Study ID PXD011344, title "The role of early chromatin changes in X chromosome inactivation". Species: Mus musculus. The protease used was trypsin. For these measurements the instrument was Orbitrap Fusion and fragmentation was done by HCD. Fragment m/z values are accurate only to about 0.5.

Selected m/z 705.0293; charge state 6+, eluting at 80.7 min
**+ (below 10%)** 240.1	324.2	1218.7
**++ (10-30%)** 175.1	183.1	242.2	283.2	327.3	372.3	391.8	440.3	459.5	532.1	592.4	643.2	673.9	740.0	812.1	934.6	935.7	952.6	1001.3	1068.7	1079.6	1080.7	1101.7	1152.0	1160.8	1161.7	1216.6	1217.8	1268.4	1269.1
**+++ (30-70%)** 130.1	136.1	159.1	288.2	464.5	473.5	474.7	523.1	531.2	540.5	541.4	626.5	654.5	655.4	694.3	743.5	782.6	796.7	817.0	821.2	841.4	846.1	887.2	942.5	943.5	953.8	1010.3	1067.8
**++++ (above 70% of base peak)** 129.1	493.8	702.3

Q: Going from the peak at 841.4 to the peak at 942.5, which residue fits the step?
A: The residue mass of threonine (T) is 101.0, which matches the gap of 101.1.

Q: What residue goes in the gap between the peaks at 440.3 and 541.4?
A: The residue mass of threonine (T) is 101.0, which matches the gap of 101.1.

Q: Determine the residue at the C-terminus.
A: Arginine [R].

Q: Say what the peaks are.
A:
y1 +R	175.1
y2 +L	288.2
y4 +NE	531.2
y5 +Y	694.3
y6 +F	841.4
y7 +T	942.5
y8 +H	1079.6
y8²⁺	540.5
y9 +H	1216.6
y13²⁺	887.2
y14²⁺ +M	952.6
y16²⁺ +DD	1067.8
y17²⁺ +W	1160.8
y18²⁺ +N	1217.8
y18³⁺	812.1
y19²⁺ +T	1268.4
b3 +RGI	327.3
b4 +L	440.3
b5 +T	541.4
b6 +L	654.5
b7 +K	782.6
b7²⁺	391.8
b8²⁺ +Y	473.5
b11²⁺ +PIE	643.2
b13²⁺ +HG	740.0
b14²⁺ +I	796.7
b17²⁺ +VTN	953.8
a1	129.1
b15²⁺ or y19³⁺	846.1
imm Y	136.1
imm W	159.1
y7 13C	943.5
y8 13C	1080.7

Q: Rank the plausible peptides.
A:
1) RGILTLKYPIEHGIVTNWDDMEKIWHHTFYNELR, probability 99%

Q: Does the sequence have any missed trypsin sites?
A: 3 altogether: after R1, K7 and K23.

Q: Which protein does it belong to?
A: Actin, cytoplasmic 2 (Actg1, P63260), residues 62 to 95; the same sequence is also encoded elsewhere (other genes: 1).